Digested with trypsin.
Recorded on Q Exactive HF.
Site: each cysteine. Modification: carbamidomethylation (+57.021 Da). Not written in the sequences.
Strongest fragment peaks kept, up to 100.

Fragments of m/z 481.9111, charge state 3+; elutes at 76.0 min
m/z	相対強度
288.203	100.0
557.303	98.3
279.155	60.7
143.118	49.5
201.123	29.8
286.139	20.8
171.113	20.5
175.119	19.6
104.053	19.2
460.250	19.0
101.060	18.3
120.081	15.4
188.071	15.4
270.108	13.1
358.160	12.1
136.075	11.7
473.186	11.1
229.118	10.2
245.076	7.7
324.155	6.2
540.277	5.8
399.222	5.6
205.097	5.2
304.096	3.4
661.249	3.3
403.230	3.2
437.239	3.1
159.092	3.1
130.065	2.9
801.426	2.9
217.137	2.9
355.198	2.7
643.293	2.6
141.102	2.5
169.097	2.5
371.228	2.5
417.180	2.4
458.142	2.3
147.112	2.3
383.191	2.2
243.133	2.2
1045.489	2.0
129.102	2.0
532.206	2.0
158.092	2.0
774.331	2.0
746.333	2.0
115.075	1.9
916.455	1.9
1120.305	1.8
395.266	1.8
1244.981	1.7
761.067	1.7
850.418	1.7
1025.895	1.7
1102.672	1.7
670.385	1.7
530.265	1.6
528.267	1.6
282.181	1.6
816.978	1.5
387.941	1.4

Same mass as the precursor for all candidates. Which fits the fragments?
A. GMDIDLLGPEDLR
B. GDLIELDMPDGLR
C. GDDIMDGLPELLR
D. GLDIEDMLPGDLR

D, i.e. GLDIEDMLPGDLR.

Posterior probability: 99%
What each peak is: immonium M (104.053); a2+ (143.118); y1-NH3+ (158.092); b2+ (171.113); y1+ (175.119); int. LD-CO (201.123); int. LD (229.118); int. IE (243.133); int. ED (245.076); int. PGD (270.108); y5++ (279.155); b3+ (286.139); y2+ (288.203); int. DIE (358.160); a4+ (371.228); int. LPGD (383.191); b4+ (399.222); y3+ (403.230); y4+ (460.250); int. DIED (473.186); b5+ (528.267); y5-NH3+ (540.277); y5+ (557.303); b6+ (643.293); y6+ (670.385); a7+ (746.333); b7+ (774.331); y7+ (801.426); y8+ (916.455); y9+ (1045.489)